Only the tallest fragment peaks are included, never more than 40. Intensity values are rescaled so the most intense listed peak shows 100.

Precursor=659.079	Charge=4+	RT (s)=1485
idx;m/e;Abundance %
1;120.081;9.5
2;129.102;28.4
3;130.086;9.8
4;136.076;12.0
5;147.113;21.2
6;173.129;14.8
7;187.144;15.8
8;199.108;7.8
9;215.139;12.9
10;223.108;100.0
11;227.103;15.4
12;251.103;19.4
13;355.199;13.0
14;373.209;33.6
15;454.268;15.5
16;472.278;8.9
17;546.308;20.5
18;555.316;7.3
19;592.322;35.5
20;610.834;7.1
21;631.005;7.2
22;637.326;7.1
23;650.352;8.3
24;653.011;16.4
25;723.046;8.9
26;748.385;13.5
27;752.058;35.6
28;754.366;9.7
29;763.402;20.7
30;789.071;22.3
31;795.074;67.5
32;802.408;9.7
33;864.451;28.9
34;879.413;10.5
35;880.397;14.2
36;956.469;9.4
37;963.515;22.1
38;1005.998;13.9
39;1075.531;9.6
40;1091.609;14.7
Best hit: SYESFEKRYPGGQLDKFEVPEK (90%)
PTMs: none; Theoretical neutral mass: 2632.2809 Da; Explained intensity: 59%; Cleavages seen: 9 of 21; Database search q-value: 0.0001; Protein: DNA-directed RNA polymerase subunit beta (rpoB1, Q6LXI9); Protein positions: 242-263; Taxon: Methanococcus maripaludis; Residues whose order the peaks leave open: S1-Y2, F5-E6, K7-D15, F17-E18, P20-E21
Fragment matches: [(120.081, "Imm-F"), (129.102, "y1-18"), (130.086, "y1-17"), (136.076, "Imm-Y"), (147.113, "y1"), (199.108, "int PE-28"), (223.108, "a2"), (227.103, "int PE"), (251.103, "b2"), (355.199, "y3-18"), (373.209, "y3"), (454.268, "y4-18"), (472.278, "y4"), (631.005, "y16^3"), (723.046, "y18^3"), (748.385, "y6"), (752.058, "y19^3"), (754.366, "b19^3"), (795.074, "y20^3"), (879.413, "b15^2")]

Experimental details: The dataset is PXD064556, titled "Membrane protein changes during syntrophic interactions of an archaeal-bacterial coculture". The study covers Nitratidesulfovibrio vulgaris str. Hildenborough and Methanococcus maripaludis S2. The sample: treatment: monoculture; material: whole cells; medium: CCMA medium, anaerobic, 37 °C; time: stationary phase. enzyme=trypsin. Instrument used: Orbitrap Exploris 480. Fragmentation used: HCD.